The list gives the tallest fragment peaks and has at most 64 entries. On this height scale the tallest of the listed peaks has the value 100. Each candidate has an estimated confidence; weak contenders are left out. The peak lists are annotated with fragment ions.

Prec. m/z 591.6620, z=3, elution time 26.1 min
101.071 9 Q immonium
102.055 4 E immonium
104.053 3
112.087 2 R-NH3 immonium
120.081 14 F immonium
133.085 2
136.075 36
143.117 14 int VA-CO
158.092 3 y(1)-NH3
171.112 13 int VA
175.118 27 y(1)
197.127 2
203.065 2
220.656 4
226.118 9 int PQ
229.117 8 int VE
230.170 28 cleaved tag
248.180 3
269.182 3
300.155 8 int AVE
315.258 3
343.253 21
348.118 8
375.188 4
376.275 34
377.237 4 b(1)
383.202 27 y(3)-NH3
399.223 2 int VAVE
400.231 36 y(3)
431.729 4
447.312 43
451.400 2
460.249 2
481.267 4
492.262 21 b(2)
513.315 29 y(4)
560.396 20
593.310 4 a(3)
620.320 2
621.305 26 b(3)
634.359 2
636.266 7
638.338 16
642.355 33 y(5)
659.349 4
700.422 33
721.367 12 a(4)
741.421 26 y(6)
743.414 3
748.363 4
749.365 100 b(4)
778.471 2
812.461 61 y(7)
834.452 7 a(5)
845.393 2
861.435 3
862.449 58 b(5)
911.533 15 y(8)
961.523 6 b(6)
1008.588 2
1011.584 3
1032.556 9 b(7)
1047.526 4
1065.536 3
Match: (+229.16)-FDEQLVAVEIPQR - confident, 99%
Modifications: a TMT 6/10/11-plex tag on the N-terminus | Matched intensity: 68% | Backbone bonds with an ion: 11 of 12 | Neutral mass: 1771.964 Da

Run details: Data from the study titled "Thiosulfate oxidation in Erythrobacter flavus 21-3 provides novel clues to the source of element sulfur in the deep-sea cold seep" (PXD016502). Sample organism: Qipengyuania flava. Recorded for this sample: strain: 21-3; genome: CP032228; material: cells; genotype: wild type; medium: 2216E marine broth in artificial seawater. Proteins were proteolysed with trypsin. Peptides were fragmented with HCD and the spectra were recorded on Q Exactive Plus.